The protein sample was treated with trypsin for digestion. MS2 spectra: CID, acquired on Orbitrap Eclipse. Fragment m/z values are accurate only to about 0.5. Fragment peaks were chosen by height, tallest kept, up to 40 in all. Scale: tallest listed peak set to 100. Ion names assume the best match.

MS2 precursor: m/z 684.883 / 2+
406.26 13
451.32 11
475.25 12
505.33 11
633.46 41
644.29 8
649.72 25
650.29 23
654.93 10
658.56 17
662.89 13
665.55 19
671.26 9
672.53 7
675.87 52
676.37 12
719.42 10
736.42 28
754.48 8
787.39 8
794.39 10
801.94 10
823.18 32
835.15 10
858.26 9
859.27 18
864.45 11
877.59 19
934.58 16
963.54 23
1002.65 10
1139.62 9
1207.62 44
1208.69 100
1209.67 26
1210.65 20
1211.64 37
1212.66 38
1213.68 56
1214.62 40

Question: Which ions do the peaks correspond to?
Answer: y6 736.42; y7 864.45; y8 963.54; b1 406.26; b2 505.33; b3 633.46; b5 877.59; b6 934.58; y4-NH3 475.25; y6-NH3 719.42; precursor-H2O++ 675.87

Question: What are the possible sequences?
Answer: (tmtpro)-TVQPFGPYR
Conf.: near certain
Alternative assignments: n/a